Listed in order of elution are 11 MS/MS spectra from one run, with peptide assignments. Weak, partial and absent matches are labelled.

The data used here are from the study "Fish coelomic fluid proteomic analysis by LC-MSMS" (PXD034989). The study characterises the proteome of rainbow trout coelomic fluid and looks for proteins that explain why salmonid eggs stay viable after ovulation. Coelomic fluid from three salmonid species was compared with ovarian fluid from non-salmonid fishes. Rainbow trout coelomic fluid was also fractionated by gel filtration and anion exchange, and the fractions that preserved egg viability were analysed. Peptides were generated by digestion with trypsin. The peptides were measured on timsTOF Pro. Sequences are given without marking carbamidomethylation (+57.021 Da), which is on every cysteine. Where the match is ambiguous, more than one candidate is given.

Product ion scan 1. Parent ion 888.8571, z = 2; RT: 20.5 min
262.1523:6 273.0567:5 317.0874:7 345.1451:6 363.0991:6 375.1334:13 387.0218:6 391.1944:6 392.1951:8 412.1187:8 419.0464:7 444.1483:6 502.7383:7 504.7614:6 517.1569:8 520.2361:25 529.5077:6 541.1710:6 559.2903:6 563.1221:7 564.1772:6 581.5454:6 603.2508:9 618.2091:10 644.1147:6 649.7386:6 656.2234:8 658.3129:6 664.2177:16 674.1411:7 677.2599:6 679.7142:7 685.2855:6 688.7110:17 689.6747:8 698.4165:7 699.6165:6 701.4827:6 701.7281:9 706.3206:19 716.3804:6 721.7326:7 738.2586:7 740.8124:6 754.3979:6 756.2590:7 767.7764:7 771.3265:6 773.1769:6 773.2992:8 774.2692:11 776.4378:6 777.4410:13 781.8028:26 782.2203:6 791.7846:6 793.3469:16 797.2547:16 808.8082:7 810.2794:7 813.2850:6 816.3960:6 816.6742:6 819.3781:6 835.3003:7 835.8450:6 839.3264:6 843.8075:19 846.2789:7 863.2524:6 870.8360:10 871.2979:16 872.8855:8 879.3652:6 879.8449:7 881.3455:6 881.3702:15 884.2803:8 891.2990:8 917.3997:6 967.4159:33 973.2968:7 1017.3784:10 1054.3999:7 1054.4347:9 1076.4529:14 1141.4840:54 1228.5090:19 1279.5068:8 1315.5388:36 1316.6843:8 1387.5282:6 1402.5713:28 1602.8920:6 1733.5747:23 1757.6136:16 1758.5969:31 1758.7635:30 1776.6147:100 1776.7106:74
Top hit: VDCSSSSSSSSWEESR
Est. probability: 0.99
Fragment ions: 262.15 -> y2 | 363.10 -> int DCS | 375.13 -> b3 | 391.19 -> y3 | 444.15 -> b4-H2O | 520.24 -> y4 | 618.21 -> b6-H2O | 706.32 -> y5 | 773.30 -> y14-NH3++ | 781.80 -> y14++ | 793.35 -> y6 | 810.28 -> b8 | 839.33 -> y15++ | 879.84 -> p-H2O++ | 967.42 -> y8 | 1054.43 -> y9 | 1141.48 -> y10 | 1228.51 -> y11 | 1315.54 -> y12 | 1402.57 -> y13

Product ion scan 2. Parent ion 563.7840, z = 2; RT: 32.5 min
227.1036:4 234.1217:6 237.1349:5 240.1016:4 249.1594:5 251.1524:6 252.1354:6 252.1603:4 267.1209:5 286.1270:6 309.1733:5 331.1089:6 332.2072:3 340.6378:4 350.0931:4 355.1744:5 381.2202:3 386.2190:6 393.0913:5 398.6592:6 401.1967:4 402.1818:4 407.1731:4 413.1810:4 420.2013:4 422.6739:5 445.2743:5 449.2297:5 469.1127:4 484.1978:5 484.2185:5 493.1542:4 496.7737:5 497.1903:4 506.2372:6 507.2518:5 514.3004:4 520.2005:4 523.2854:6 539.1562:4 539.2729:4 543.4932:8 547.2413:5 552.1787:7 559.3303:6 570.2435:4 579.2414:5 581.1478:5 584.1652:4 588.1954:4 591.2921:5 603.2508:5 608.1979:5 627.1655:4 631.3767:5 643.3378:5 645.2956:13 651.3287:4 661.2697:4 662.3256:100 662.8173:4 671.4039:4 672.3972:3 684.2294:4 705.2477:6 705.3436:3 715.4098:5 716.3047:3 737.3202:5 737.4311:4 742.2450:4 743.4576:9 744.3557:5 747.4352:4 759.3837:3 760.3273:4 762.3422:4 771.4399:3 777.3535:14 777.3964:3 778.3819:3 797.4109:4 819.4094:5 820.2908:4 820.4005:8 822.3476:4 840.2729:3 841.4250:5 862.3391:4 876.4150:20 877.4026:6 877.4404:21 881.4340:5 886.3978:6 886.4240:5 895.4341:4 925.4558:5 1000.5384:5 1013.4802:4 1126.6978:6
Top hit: LHVDPENFR
Est. probability: 0.60
Competing matches: something unlisted 0.40
Fragment ions: 251.15 -> b2 | 332.21 -> b3-H2O | 507.25 -> y8++ | 645.30 -> y5-NH3 | 662.33 -> y5 | 760.33 -> y6-NH3 | 777.35 -> y6 | 876.42 -> y7 | 1013.48 -> y8

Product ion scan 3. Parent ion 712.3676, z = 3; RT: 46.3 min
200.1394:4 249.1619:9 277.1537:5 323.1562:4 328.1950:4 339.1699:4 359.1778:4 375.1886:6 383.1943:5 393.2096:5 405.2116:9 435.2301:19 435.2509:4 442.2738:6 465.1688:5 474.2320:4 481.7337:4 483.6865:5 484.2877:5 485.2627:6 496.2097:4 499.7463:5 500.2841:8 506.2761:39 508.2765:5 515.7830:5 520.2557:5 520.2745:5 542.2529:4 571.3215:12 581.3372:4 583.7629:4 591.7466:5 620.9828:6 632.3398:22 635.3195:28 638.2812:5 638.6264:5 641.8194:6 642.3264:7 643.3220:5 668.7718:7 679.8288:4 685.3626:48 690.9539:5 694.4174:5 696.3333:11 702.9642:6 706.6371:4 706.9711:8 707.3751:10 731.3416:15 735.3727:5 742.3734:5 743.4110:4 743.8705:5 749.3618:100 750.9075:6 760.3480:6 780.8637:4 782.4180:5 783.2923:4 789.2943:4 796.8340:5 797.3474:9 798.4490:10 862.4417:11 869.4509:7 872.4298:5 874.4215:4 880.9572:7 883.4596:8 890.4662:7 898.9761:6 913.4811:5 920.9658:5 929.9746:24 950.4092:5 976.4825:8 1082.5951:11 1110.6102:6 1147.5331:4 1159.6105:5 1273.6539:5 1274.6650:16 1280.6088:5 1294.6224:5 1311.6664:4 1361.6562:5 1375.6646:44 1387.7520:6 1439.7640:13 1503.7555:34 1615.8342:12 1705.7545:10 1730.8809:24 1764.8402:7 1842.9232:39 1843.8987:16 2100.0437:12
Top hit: YIQNIKPSGGTNINEALM(+15.99)R
Est. probability: 0.99
Fragment ions: 249.16 -> a2 | 277.15 -> b2 | 375.19 -> y6++ | 405.21 -> b3 | 442.27 -> y4-CH4SO | 484.29 -> int QNIK | 506.28 -> y4 | 571.32 -> y5-CH4SO | 632.34 -> b5 | 635.32 -> y5 | 679.83 -> y13-NH3++ | 685.36 -> b13-NH3++ | 731.34 -> y6-H2O | 742.37 -> b14-NH3++ | 743.41 -> b6-NH3 | 743.87 -> y14-NH3++ | 749.36 -> y6 | 798.45 -> y7-CH4SO | 862.44 -> y7 | 920.97 -> y17-H2O++ | 929.97 -> y17++ | 976.48 -> y8 | 1159.61 -> b11 | 1273.65 -> b12 | 1311.67 -> y13-CH4SO | 1375.66 -> y13 | 1439.76 -> y14-CH4SO | 1503.76 -> y14 | 1730.88 -> y16

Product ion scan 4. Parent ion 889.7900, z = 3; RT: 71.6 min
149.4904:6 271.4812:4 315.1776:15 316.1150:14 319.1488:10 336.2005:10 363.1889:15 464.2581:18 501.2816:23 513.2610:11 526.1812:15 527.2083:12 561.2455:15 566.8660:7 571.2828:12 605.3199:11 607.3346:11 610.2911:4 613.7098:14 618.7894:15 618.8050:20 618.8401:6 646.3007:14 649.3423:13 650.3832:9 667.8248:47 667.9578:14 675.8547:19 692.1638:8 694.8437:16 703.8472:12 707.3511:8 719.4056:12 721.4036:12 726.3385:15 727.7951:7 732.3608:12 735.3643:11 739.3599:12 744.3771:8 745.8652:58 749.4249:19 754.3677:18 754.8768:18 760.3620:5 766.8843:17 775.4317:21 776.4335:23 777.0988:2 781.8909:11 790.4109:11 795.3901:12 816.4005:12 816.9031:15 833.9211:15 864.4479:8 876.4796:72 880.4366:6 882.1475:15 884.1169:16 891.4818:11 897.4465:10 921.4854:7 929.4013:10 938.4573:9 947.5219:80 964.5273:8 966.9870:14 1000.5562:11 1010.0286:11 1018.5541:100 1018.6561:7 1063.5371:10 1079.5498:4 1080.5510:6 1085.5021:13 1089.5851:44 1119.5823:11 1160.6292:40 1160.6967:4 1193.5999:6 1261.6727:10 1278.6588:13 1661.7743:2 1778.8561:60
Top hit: VVHQATLDVDEAGATAAAATGIEISTR
Est. probability: 0.90
Fragment ions: 316.12 -> int DEA | 336.20 -> b3 | 464.26 -> b4 | 605.32 -> y5 | 694.84 -> b14-H2O++ | 703.85 -> b14++ | 745.87 -> b15-NH3++ | 749.42 -> b7 | 754.37 -> b15++ | 775.43 -> y7 | 816.40 -> b17-H2O++ | 816.90 -> b17-NH3++ | 864.45 -> b8 | 876.48 -> y8 | 884.12 -> p-NH3+++ | 938.46 -> b20-NH3++ | 947.52 -> y9 | 966.99 -> b21-NH3++ | 1000.56 -> y10-H2O | 1018.55 -> y10 | 1089.59 -> y11 | 1160.63 -> y12 | 1261.67 -> y13

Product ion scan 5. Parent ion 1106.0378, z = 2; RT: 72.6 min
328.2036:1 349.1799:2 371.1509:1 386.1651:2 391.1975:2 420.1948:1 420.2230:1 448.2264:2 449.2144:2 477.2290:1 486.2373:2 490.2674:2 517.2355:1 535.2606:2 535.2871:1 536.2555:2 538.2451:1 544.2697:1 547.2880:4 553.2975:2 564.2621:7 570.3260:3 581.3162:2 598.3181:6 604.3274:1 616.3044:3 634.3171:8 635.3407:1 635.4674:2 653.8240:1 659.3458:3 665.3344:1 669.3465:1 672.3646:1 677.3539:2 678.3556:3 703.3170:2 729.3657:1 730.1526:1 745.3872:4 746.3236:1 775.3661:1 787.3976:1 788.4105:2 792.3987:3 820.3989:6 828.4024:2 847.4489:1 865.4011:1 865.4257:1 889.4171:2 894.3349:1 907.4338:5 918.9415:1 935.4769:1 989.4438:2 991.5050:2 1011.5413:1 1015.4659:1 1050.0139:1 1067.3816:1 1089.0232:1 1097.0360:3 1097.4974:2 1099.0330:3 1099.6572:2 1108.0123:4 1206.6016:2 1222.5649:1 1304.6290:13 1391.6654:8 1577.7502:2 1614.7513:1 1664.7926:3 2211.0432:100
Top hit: GGVYAVSWSPDSSQLISASGDK
Est. probability: 0.90
Fragment ions: 391.20 -> int GVYA | 420.22 -> a5 | 448.23 -> b5 | 477.23 -> y5 | 547.29 -> b6 | 564.26 -> y6 | 616.30 -> b7-H2O | 634.32 -> b7 | 659.35 -> y7-H2O | 677.35 -> y7 | 792.40 -> a8 | 820.40 -> b8 | 889.42 -> b9-H2O | 907.43 -> b9 | 1097.04 -> p-H2O++ | 1097.50 -> p-NH3++ | 1304.63 -> y13 | 1391.67 -> y14 | 1577.75 -> y15 | 1664.79 -> y16

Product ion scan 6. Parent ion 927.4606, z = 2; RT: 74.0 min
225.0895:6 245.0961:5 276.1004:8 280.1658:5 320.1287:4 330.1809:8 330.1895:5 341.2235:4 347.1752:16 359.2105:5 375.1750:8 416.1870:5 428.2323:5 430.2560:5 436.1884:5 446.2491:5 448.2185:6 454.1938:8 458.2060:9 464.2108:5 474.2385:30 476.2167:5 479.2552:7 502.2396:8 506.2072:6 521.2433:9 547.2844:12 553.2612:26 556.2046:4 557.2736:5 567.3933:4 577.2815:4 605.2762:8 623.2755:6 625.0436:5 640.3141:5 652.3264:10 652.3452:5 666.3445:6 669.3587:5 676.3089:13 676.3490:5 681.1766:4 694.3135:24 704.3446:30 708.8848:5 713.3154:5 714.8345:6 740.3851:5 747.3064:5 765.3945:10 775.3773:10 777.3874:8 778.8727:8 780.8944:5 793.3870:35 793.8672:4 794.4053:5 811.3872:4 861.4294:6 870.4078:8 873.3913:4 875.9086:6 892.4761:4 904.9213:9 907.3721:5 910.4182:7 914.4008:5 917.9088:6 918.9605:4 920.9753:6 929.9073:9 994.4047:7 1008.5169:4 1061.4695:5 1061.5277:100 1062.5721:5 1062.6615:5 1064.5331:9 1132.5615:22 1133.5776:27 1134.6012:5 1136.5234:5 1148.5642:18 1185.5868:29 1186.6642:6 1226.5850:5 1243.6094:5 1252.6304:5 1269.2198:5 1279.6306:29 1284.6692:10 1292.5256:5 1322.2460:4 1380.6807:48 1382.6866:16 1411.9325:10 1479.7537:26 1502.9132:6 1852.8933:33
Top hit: SGMVVTFAPCNLTTEVK
Est. probability: 0.90
Fragment ions: 276.10 -> b3 | 347.18 -> a4 | 375.18 -> b4 | 474.24 -> b5 | 557.27 -> b6-H2O | 640.31 -> y11++ | 704.34 -> b7-H2O | 740.39 -> y13++ | 765.39 -> a8 | 775.38 -> b8-H2O | 780.89 -> y14-H2O++ | 793.39 -> b8 | 918.96 -> p-NH3++ | 1061.53 -> y9 | 1132.56 -> y10 | 1279.63 -> y11 | 1380.68 -> y12 | 1479.75 -> y13

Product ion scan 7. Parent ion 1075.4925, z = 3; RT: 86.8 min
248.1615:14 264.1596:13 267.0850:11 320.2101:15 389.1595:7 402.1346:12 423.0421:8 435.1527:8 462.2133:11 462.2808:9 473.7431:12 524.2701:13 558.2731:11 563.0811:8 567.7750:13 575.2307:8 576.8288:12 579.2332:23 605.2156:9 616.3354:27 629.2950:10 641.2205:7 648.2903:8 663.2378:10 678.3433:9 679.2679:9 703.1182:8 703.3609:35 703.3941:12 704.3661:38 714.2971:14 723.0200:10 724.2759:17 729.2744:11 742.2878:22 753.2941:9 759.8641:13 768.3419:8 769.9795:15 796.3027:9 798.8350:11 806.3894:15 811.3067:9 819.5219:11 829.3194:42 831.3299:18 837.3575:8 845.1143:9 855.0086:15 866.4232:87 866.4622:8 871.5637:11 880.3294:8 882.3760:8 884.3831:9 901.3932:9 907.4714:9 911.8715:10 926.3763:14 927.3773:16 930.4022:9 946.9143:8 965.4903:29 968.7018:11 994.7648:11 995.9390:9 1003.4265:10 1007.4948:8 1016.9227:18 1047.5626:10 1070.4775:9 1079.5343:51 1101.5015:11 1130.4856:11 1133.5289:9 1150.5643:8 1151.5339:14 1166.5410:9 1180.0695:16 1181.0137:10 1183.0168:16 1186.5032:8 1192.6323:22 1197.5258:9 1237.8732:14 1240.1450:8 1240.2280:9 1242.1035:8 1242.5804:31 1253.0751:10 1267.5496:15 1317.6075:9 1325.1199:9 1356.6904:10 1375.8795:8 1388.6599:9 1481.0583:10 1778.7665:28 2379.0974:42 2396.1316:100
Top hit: TMSMQYSPPELSEDCLYLNVYSPAEATK
Est. probability: 0.90
Fragment ions: 248.16 -> y2 | 524.27 -> int PPELS | 579.23 -> b5 | 616.34 -> y6 | 678.34 -> y12++ | 703.36 -> y7 | 714.30 -> a6 | 724.28 -> b6-H2O | 742.29 -> b6 | 806.39 -> y14-NH3++ | 811.31 -> b7-H2O | 829.32 -> b7 | 866.42 -> y8 | 926.38 -> b8 | 927.38 -> b8 iso1 | 965.49 -> y9 | 1079.53 -> y10 | 1101.50 -> y19++ | 1192.63 -> y11 | 2379.10 -> y21-NH3 | 2396.13 -> y21

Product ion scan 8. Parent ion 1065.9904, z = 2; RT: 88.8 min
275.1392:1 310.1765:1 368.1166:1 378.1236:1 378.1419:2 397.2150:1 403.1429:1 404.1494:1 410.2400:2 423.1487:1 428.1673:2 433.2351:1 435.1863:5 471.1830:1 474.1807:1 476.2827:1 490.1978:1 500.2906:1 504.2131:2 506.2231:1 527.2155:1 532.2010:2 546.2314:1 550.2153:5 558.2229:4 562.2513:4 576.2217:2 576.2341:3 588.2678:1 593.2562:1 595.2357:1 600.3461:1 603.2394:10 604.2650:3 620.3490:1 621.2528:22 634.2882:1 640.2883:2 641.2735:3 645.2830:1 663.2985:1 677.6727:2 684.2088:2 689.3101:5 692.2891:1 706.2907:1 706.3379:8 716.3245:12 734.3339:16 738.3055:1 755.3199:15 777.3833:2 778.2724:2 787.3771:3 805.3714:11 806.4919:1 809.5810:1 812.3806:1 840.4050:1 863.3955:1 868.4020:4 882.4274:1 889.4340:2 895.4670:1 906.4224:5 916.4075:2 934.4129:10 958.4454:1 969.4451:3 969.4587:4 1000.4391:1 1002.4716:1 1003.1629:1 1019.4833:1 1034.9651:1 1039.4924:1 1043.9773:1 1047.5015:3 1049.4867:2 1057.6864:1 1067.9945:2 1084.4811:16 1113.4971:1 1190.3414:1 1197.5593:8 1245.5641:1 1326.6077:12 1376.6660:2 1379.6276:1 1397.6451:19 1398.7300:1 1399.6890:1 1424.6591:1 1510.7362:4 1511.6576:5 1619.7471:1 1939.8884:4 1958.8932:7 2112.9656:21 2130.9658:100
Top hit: TAFDDAIAELDTLNEDSYK
Est. probability: 0.99
Fragment ions: 310.18 -> y2 | 397.22 -> y3 | 435.19 -> b4 | 532.20 -> b5-H2O | 550.22 -> b5 | 593.26 -> a6 | 603.24 -> b6-H2O | 621.25 -> b6 | 641.27 -> y5 | 706.34 -> a7 | 716.32 -> b7-H2O | 734.33 -> b7 | 738.31 -> y6-NH3 | 755.32 -> y6 | 777.38 -> a8 | 787.38 -> b8-H2O | 805.37 -> b8 | 868.40 -> y7 | 906.42 -> y16++ | 916.41 -> b9-H2O | 934.41 -> b9 | 969.46 -> y8 | 1047.50 -> b10 | 1084.48 -> y9 | 1197.56 -> y10 | 1245.56 -> b12-H2O | 1326.61 -> y11 | 1376.67 -> b13 | 1379.63 -> y12-H2O | 1397.65 -> y12 | 1510.74 -> y13 | 1619.75 -> b15 | 1958.89 -> y17 | 2130.97 -> p

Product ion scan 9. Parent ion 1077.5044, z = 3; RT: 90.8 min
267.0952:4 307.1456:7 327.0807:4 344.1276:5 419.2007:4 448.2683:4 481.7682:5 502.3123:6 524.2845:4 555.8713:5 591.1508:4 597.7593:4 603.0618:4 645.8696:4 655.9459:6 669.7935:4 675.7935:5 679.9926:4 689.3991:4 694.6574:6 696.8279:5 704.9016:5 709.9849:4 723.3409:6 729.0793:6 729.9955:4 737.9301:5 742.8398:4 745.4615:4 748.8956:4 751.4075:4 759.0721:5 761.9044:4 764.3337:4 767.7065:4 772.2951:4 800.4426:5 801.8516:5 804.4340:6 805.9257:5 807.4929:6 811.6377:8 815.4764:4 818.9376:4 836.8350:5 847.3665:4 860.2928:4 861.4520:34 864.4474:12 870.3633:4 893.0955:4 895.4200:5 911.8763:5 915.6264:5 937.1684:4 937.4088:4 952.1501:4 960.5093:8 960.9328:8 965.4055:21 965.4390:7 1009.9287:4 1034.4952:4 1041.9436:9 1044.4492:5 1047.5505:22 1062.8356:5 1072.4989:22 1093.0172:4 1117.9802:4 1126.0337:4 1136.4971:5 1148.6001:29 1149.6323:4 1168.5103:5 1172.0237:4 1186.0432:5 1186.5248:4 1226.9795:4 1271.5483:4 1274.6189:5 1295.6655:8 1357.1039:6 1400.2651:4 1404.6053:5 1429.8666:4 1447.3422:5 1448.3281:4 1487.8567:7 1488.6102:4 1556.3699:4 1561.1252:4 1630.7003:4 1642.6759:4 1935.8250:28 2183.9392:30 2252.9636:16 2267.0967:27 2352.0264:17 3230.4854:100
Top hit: DPDCQHVLPMDPNTDSLFTSVGDGIVLCK
Est. probability: 0.90
Fragment ions: 307.15 -> y2 | 344.13 -> int PMD | 524.28 -> y10++ | 689.40 -> y6 | 801.85 -> b14-H2O++ | 804.43 -> y7 | 861.45 -> y8 | 911.88 -> b16++ | 960.51 -> y9 | 965.41 -> b8 | 1041.94 -> b18++ | 1044.45 -> b9-H2O | 1047.55 -> y10 | 1148.60 -> y11 | 1271.55 -> b23++ | 1295.67 -> y12 | 1935.83 -> b17 | 2183.94 -> b19 | 2252.96 -> b20-H2O | 2352.03 -> b21-H2O | 3230.49 -> p

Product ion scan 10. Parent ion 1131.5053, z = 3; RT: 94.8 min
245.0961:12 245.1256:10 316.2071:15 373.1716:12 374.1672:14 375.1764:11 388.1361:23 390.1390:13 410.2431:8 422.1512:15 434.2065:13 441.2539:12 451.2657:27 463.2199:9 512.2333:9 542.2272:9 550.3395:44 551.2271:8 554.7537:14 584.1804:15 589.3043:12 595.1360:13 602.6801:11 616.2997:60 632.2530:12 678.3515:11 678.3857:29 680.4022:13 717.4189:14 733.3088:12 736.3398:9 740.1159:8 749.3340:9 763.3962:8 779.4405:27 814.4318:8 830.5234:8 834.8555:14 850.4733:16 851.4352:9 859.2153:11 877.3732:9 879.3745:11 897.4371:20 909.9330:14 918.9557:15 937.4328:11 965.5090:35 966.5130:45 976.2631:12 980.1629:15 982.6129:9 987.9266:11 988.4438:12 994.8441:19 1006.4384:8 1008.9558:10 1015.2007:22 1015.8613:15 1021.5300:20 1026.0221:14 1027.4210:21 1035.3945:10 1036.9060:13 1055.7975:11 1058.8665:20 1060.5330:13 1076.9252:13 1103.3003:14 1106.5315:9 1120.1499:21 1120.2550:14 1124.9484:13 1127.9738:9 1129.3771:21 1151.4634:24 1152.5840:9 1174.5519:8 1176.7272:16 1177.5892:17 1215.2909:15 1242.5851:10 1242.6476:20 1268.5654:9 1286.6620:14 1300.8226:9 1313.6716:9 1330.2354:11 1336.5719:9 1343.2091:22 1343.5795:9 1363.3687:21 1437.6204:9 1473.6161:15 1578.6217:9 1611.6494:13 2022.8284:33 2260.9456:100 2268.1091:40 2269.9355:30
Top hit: EIPFEPM(+15.99)GAM(+15.99)LEEEEEEEYLDATQVYLR
Est. probability: 0.90
Fragment ions: 451.27 -> y3 | 550.34 -> y4 | 616.30 -> b5 | 678.39 -> y5 | 779.44 -> y6 | 850.47 -> y7 | 965.51 -> y8 | 988.44 -> b9 | 2022.83 -> b17

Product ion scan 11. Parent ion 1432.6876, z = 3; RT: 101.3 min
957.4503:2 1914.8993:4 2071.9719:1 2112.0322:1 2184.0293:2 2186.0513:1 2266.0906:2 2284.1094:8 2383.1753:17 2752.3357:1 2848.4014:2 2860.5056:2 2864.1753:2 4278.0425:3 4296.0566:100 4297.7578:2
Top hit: ATGSSLDQELQLDHSSMGLTIVVPWSLPEDLLEDMSEPR
Est. probability: 0.60
Competing matches: something unlisted 0.40
Fragment ions: 957.45 -> y16++ | 2071.97 -> b20 | 2112.03 -> y18 | 2266.09 -> b22-H2O | 2284.11 -> b22 | 2383.18 -> b23 | 2848.40 -> b27-H2O | 4296.06 -> p